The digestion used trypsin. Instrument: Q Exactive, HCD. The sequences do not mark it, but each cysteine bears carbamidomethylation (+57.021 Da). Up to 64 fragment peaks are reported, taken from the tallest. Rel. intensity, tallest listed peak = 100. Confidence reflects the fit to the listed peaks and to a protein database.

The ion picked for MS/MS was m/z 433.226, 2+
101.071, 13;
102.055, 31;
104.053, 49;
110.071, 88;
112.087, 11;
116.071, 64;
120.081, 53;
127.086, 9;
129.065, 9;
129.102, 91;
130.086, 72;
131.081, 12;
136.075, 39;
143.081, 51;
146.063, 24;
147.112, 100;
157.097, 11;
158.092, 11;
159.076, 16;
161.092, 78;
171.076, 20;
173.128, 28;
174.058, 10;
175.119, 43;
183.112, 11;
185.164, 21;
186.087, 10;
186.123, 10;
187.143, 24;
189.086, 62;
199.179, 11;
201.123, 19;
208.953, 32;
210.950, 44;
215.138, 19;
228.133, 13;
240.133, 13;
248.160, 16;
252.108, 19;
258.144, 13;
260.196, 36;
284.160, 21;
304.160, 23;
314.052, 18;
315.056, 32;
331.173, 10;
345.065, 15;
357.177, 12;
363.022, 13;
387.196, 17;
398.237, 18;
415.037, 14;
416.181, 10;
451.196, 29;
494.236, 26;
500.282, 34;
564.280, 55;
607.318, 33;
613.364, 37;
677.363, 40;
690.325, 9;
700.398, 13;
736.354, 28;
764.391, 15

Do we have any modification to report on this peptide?
Yes. Present: oxidation on M5.

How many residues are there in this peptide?
The peptide is 7 residues long.

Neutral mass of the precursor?
864.437 Da, i.e. (m/z − 1.00728) × 2.

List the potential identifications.
TSLLM(ox)ER
Match confidence: very high, 99%
Close rivals: n/a

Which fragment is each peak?
161.092 → a2
189.086 → b2
564.280 → y4
104.053 → imm M
175.119 → y1
677.363 → y5
613.364 → y5-CH4SO
500.282 → y4-CH4SO
102.055 → imm E
451.196 → y3
304.160 → y2
284.160 → b3-H2O
171.076 → b2-H2O
387.196 → y3-CH4SO
764.391 → y6
700.398 → y6-CH4SO
158.092 → y1-NH3
112.087 → imm R-NH3

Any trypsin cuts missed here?
Missed cleavages: none.

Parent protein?
Tubulin alpha chain-like 3 (TUBAL3, A6NHL2), residues 157 to 163; it is shared, with other genes numbering 5.

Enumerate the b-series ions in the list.
b2.